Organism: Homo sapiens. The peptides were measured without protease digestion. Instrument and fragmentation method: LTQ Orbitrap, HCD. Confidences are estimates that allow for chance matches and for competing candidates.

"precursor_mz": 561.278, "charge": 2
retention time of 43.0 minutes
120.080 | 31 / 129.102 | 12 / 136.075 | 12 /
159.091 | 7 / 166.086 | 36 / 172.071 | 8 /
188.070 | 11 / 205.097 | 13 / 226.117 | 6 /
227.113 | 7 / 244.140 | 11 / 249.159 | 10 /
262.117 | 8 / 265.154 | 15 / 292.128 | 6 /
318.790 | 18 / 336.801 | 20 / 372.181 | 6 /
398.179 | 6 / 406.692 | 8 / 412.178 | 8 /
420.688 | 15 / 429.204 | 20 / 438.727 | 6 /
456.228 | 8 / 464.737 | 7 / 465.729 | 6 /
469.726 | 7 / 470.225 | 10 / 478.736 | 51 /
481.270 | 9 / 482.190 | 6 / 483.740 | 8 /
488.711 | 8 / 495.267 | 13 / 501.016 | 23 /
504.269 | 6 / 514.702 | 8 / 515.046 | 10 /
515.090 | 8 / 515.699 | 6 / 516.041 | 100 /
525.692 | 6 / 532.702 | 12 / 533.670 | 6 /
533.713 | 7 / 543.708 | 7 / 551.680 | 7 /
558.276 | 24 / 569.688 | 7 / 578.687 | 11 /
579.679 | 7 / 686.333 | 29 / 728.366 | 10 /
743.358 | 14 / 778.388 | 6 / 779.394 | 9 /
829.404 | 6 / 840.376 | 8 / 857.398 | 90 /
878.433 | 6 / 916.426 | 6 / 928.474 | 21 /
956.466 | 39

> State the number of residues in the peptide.
The peptide is 9 residues long.

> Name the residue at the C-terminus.
It is phenylalanine (F).

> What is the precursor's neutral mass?
That works out to 1120.541 Da: (m/z − 1.00728) × 2.

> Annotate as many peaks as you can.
{"b7": 857.398, "b8++": 478.736, "b8": 956.466, "y1": 166.086, "imm(F)": 120.080, "b5": 686.333, "b4": 558.276, "a8": 928.474, "b7++": 429.204, "b7-NH3++": 420.688, "y2": 265.154, "b6": 743.358, "b2": 244.140, "b8-NH3++": 470.225, "int(GN)": 172.071, "b7-NH3": 840.376, "imm(W)": 159.091, "b2-NH3": 227.113, "b6++": 372.181, "a7": 829.404}

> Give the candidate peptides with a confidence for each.
SRWQQGNVF
Conf.: high

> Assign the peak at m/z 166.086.
Peak at m/z 166.086, assigned y1: the last residue (F), charge 1+.